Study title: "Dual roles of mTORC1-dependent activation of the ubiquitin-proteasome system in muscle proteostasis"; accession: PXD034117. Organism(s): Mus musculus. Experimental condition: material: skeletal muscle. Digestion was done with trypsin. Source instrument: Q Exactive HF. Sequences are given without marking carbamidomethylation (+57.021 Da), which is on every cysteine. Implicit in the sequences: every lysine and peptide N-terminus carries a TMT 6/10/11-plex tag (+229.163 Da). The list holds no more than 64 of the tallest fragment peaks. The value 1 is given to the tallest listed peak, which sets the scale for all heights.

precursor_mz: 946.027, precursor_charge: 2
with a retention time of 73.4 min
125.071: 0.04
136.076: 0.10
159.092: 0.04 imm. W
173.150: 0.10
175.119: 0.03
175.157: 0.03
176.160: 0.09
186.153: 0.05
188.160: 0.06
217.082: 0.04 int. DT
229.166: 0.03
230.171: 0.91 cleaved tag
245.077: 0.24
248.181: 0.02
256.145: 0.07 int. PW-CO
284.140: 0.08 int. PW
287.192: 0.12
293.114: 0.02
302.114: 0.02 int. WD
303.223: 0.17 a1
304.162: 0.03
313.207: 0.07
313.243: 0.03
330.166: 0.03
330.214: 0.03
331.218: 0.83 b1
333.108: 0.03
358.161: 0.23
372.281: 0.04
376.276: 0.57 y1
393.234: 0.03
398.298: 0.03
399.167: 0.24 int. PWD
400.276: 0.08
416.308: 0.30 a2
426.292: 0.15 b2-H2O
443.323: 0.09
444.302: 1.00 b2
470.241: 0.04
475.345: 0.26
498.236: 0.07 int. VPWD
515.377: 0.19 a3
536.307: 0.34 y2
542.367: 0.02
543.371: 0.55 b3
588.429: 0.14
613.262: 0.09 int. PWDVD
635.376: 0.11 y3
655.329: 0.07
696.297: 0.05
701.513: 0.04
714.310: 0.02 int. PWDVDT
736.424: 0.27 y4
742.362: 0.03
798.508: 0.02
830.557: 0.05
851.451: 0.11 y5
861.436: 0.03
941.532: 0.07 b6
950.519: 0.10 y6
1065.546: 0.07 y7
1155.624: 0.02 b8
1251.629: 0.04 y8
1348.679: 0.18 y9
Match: TIVPWDVDTVCK (prob. 99%)
Elemental formula: C80[13C]8H141N17[15N]2O24S
Calculated monoisotopic mass: 1890.0327 Da
Explained intensity: 74%
Bonds covered: 11 of 11
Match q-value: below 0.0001